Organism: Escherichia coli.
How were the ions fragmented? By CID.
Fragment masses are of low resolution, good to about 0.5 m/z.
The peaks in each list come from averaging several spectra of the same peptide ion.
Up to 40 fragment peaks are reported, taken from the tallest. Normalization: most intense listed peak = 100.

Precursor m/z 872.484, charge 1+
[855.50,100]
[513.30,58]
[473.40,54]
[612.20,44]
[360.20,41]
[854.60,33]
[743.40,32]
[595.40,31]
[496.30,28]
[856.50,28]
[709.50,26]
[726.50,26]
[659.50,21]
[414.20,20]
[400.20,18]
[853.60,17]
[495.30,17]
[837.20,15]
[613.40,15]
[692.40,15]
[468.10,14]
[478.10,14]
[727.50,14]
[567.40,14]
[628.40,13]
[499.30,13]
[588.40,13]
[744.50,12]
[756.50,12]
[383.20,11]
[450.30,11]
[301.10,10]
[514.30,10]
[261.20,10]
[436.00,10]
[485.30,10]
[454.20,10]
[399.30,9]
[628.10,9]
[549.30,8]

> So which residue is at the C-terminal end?
Lysine, symbol K.

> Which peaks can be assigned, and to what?
* 855.50 = precursor-NH3
* 513.30 = b5
* 473.40 = y4
* 612.20 = b6
* 360.20 = y3
* 854.60 = precursor-H2O
* 726.50 = b7
* 659.50 = y6
* 400.20 = b4
* 495.30 = b5-H2O
* 727.50 = b7 iso1
* 588.40 = y5
* 514.30 = b5 iso1
* 261.20 = y2
* 485.30 = a5

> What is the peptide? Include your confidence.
{"VNADIVNK": "99%"}